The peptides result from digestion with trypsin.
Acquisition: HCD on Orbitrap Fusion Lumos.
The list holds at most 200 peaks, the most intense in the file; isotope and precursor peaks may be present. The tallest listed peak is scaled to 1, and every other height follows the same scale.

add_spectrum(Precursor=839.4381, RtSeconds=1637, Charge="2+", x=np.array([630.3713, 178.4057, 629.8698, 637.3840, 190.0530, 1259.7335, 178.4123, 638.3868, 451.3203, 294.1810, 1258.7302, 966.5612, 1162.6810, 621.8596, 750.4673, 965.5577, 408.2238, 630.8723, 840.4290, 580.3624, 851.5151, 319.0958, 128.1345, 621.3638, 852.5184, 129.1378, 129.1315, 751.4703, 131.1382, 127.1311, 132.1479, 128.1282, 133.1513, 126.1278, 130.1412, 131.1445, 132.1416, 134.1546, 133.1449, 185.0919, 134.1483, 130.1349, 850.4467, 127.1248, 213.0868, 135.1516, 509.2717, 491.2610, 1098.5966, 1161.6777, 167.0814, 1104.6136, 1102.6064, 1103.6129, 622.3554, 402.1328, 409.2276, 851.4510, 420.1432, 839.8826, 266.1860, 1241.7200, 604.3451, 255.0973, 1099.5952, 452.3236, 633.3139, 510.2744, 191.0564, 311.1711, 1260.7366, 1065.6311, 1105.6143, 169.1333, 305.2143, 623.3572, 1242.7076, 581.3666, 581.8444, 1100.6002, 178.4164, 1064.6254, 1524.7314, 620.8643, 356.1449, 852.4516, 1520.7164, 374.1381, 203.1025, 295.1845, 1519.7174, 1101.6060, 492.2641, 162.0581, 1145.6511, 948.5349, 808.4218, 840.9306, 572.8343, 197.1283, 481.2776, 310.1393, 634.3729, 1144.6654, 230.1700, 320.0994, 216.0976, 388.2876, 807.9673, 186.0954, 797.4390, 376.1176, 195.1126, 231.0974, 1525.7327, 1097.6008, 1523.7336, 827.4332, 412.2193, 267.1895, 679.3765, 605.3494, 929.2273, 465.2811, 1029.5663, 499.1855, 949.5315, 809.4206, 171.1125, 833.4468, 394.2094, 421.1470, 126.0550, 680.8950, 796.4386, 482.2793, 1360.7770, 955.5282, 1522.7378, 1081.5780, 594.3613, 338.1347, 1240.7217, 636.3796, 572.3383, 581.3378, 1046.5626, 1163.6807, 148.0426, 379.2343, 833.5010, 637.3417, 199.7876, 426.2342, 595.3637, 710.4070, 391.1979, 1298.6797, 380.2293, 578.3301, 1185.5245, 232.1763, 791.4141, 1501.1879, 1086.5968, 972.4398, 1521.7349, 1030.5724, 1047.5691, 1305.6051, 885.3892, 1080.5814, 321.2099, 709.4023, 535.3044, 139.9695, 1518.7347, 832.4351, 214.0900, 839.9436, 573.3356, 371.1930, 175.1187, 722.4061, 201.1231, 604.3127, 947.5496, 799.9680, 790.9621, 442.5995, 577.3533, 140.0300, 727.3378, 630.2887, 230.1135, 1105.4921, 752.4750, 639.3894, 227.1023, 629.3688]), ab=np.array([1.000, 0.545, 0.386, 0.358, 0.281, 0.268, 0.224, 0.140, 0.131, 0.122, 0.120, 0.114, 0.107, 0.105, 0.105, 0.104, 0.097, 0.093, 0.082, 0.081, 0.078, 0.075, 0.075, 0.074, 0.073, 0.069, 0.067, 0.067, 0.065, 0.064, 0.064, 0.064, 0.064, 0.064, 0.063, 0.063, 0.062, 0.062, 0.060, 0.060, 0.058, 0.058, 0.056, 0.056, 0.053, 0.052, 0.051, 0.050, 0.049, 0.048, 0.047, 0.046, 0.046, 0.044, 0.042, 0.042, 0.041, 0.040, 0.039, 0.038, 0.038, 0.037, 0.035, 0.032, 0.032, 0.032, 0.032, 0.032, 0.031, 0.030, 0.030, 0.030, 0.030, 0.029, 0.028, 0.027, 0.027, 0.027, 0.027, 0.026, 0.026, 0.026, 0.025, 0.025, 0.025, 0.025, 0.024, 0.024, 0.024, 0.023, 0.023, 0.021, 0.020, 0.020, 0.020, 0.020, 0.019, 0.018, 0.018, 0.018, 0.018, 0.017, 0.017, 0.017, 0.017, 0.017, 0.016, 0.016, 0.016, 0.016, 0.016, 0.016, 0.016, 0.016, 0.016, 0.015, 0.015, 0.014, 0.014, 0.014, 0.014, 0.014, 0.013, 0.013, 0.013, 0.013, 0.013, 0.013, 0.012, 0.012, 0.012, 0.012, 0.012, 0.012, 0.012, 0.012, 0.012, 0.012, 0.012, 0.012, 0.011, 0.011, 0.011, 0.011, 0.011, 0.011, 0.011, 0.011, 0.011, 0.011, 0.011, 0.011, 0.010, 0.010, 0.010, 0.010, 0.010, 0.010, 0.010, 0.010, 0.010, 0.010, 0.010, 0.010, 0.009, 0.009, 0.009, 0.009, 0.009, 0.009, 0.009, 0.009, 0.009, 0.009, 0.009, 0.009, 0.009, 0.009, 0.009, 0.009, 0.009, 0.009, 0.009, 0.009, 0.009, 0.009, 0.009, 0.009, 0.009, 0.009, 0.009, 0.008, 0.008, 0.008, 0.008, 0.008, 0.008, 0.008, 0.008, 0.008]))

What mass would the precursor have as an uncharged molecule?
A neutral mass of 1676.862 Da follows from (m/z − 1.00728) × 2.

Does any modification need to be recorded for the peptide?
Yes. Mods: acetylation on the N-terminus, oxidation on M1 and a TMTpro tag on K12.

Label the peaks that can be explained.
629.87  y9++
637.38  y3
190.05  b1
638.39  y3 M+1
451.32  y1
294.18  internal PPV
1258.73  y9
966.56  y6 M+1
750.47  y4
965.56  y6
408.22  internal PPVN
580.36  y2
851.52  y5
319.10  b2
128.13  reporter ion
852.52  y5 M+1
129.14  reporter ion
129.13  reporter ion
751.47  y4 M+1
131.14  reporter ion
127.13  reporter ion
132.15  reporter ion
128.13  reporter ion
133.15  reporter ion
126.13  reporter ion
130.14  reporter ion
131.14  reporter ion
132.14  reporter ion
134.15  reporter ion
133.14  reporter ion
134.15  reporter ion
130.13  reporter ion
127.12  reporter ion
135.15  reporter ion
509.27  internal PPVNT
1161.68  y8
622.36  internal PPVNTI
402.13  b3-H2O
409.23  internal PPVN M+1
420.14  b3
255.10  b2-CH4SO
452.32  y1 M+1
510.27  internal PPVNT M+1
191.06  b1 M+1
311.17  internal PVN
1065.63  y7 M+1
305.21  tag ion
623.36  internal PPVNTI M+1
581.37  y2 M+1
1064.63  y7
620.86  y9-H2O++
356.14  b3-CH4SO
295.18  internal PPV M+1
162.06  a1
948.53  y6-NH3
572.83  y8-NH3++
320.10  b2 M+1
412.22  internal PVNT
499.19  b4-H2O
949.53  y6-NH3 M+1
421.15  b3 M+1
1240.72  y9-H2O
572.34  y8-H2O++
581.34  y8++
833.50  y5-H2O
573.34  y8-NH3++ M+1
947.55  y6-H2O
752.48  y4 M+2
639.39  y3 M+2

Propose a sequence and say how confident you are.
{"(ac)-M(ox)ETPPVNTIGEK(tmtpro)": 0.99}

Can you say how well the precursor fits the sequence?
Computed m/z 839.4381, giving 0.0 ppm error.